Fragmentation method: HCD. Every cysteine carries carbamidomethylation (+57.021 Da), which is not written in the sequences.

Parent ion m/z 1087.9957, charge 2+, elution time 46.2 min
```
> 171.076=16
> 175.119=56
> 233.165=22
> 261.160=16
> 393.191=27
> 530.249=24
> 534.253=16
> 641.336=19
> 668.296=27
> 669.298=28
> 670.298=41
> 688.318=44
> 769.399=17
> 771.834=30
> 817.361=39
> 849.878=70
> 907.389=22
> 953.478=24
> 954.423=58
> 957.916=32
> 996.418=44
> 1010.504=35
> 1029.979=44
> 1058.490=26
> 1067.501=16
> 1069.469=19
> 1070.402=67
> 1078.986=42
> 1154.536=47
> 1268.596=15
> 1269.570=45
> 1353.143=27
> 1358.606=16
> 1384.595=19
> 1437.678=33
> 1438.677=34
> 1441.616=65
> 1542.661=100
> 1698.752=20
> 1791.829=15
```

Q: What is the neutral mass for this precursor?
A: First m/z − 1.00728, then × 2: 2173.977 Da.

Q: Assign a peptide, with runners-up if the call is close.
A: FLTDGVTGN(deam)DSLHESAHSMR
P(correct): 0.99
Lower-ranked matches: n/a

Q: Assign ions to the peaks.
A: y14 at 1542.661, y16++ at 849.878, y13 at 1441.616, y8 at 954.423, y1 at 175.119, y10 at 1154.536, y11 at 1269.570, y6 at 688.318, precursor-H2O++ at 1078.986, y7 at 817.361, y18++ at 957.916, y14++ at 771.834, y3 at 393.191, y4 at 530.249, a2 at 233.165, y17++ at 907.389, y16 at 1698.752, y12 at 1384.595, b2 at 261.160, b5 at 534.253, y9 at 1067.501